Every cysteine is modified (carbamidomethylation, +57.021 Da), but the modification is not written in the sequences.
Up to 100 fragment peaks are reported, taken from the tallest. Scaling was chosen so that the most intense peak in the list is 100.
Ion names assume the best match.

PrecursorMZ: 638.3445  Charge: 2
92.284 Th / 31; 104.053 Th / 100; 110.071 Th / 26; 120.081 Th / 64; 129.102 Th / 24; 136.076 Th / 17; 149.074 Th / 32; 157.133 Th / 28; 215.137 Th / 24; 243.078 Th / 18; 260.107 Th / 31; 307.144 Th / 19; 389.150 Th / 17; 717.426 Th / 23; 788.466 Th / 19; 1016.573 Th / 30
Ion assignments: imm M at 104.05 | y1-H2O at 129.10 | b2-NH3 at 243.08 | b2 at 260.11 | y2 at 307.14 | b3 at 389.15 | y6 at 717.43 | y7 at 788.47 | y9 at 1016.57
Peptide call: MQEVAALLLCK, 0.99
PTMs: only the fixed ones
Chemical formula: C55H98N14O16S2
Calculated monoisotopic mass: 1274.6727 Da
Error: +1.4 ppm
Backbone bonds with an ion: 5 of 10
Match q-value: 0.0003
Observed mass: 1274.674 Da

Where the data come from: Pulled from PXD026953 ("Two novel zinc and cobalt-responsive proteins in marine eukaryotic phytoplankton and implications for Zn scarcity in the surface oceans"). Experimental condition: organism: Thalassiosira pseudonana; strain: CCMP1335; material: whole cells; treatment: zinc added (no cobalt); time: log phase; medium: EDTA-buffered trace metal seawater medium. enzyme=trypsin. The spectra were recorded on Q Exactive.